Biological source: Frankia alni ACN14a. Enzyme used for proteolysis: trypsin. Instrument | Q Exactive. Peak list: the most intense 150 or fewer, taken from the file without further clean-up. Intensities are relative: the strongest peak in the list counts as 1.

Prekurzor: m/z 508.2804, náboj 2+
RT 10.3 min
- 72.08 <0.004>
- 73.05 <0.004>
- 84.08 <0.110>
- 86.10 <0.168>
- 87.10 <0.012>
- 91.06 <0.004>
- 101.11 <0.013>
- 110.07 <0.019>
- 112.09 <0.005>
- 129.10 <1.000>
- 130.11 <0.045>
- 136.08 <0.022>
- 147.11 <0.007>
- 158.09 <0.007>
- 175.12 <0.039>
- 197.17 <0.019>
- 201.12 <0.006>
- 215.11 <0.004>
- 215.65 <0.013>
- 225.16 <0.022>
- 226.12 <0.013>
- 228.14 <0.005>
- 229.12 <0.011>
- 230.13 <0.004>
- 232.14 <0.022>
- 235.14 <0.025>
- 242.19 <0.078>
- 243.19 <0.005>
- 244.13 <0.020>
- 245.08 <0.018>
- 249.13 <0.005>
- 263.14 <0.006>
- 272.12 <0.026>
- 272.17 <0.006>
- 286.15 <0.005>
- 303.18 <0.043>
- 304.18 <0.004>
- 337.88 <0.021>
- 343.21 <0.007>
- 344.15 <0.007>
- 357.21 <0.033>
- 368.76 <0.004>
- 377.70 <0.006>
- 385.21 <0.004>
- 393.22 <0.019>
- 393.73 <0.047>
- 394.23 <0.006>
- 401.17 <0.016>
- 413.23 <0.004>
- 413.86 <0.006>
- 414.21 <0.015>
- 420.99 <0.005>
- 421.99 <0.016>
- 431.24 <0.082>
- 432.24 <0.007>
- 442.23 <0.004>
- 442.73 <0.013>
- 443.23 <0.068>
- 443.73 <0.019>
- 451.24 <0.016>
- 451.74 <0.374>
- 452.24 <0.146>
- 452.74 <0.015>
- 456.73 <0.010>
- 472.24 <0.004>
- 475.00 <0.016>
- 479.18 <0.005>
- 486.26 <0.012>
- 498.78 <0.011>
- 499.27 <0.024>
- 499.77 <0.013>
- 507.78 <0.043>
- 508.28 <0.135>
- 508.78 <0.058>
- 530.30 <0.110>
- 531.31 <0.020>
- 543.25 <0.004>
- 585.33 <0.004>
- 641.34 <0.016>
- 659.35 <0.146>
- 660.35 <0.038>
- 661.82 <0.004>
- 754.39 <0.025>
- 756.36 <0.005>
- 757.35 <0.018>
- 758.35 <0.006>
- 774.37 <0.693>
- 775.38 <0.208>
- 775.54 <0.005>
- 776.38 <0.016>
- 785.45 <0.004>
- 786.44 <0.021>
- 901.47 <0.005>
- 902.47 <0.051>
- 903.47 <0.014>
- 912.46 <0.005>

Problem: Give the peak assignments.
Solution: 72.08 is immonium V; 84.08 is immonium K-NH3; 86.10 is immonium L/I; 87.10 is immonium L/I 13C; 101.11 is immonium K; 112.09 is immonium R-NH3; 158.09 is y1-NH3; 175.12 is y1; 201.12 is int EV-CO; 215.11 is y2-NH3; 225.16 is b2-NH3; 228.14 is int VQ; 229.12 is int EV; 232.14 is y2; 242.19 is b2; 243.19 is b2 13C; 244.13 is int KD; 245.08 is int DE; 286.15 is y3-NH3; 303.18 is y3; 304.18 is y3 13C; 344.15 is int DEV; 357.21 is b3; 413.23 is y4-H2O; 414.21 is y4-NH3; 431.24 is y4; 432.24 is y4 13C; 442.73 is y8-H2O(2+); 443.23 is y8-NH3(2+); 443.73 is y8-NH3(2+) 13C; 451.74 is y8(2+); 452.24 is y8(2+) 13C; 452.74 is y8(2+) 13C2; 472.24 is int KDEV; 486.26 is b4; 499.27 is parent-H2O(2+); 499.77 is parent-H2O(2+) 13C; 508.28 is parent(2+); 508.78 is parent(2+) 13C; 530.30 is y5; 531.31 is y5 13C; 641.34 is y6-H2O; 659.35 is y6; 660.35 is y6 13C; 757.35 is y7-NH3; 758.35 is y7-NH3 13C; 774.37 is y7; 775.38 is y7 13C; 776.38 is y7 13C2; 902.47 is y8; 903.47 is y8 13C

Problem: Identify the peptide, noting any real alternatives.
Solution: IKDEVQAGR
Probability: 99%